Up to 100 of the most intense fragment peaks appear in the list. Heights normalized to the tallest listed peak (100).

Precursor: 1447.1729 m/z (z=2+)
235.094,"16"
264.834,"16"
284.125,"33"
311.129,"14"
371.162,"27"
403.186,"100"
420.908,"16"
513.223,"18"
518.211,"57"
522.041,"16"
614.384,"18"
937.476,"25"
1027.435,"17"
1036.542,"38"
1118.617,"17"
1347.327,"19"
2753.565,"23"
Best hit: DPLQSPLWVTLGSSS(+79.97)PTESLTVDPASE
Estimated confidence: doubtful
Lower-ranked matches: DPLQSPLWVTLGSSSPTES(+79.97)LTVDPASE (doubtful); DPLQSPLWVTLGSS(+79.97)SPTESLTVDPASE (doubtful)
The doubt is over which residue is modified.
Labelled peaks for the first candidate:
  235.094 y2
  284.125 internal-DPA
  403.186 y4
  518.211 y5
  937.476 b8
  1036.542 b9

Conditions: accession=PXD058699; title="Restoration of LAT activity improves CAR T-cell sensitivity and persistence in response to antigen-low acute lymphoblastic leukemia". Species of origin: Homo sapiens. The enzyme used for digestion was trypsin. Acquisition instrument: Q Exactive HF-X. Multiply charged fragments may be listed at their singly charged m/z, since the data were charge-deconvoluted.